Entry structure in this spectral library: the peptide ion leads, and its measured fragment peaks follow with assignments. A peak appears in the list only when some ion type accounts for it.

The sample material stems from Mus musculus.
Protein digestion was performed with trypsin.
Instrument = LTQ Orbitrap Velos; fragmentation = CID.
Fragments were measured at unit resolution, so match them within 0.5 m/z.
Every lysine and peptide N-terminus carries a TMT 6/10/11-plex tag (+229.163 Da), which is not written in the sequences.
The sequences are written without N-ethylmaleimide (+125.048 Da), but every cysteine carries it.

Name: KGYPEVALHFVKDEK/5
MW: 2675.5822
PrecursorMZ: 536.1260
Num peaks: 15
376.28 6 y1
454.51 46 y7^3+
485.50 37 b9^3+
489.49 23 y4^2+
505.32 10 y2
517.30 31 b5^2+
548.88 17 y10^3+
567.07 27 b6^2+
602.34 60 b7^2+
612.35 73 y6^2+
620.36 5 y3
659.13 100 b8^2+
680.88 25 y7^2+
727.46 4 b9^2+
737.66 6 y8^2+
Confidence in the match: confident, 99%

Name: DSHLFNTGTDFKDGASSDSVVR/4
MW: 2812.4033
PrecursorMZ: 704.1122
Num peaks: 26
285.15 14 b3^2+
341.78 35 b4^2+
345.24 10 b1
415.33 28 b5^2+
460.32 15 y4
472.36 36 b6^2+
522.67 12 b7^2+
551.28 10 b8^2+ or b3-18
569.27 44 b3
570.23 15 b3 13C
608.20 7 b12^3+
646.49 12 b13^3+
662.40 11 y6 or y17^3+
675.34 17 y11^2+
682.43 31 b4
785.50 19 b18^3+
806.61 28 y13^2+
823.99 20 y21^3+
829.31 10 b5
856.81 15 y14^2+
877.20 23 y9
878.27 8 y9 13C
885.61 83 y15^2+
936.14 48 y16^2+
993.15 100 y17^2+
1066.70 45 y18^2+
Confidence in the match: confident, 99%

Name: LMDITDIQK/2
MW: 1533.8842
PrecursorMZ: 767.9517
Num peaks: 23
343.18 15 b1
376.24 20 y1
446.30 5 a2
474.28 10 b2
504.25 14 y2
589.33 100 b3
590.27 14 b3 13C
617.39 98 y3
618.39 11 y3 13C
702.43 18 b4
732.45 16 y4
759.04 27 precursor-18^2+
803.46 11 b5
833.46 25 y5
834.57 10 y5 13C
918.42 96 b6
919.39 23 b6 13C
946.55 85 y6
947.56 16 y6 13C
1031.48 13 b7
1061.54 22 y7
1159.57 19 b8
1192.56 34 y8
Confidence in the match: confident, 99%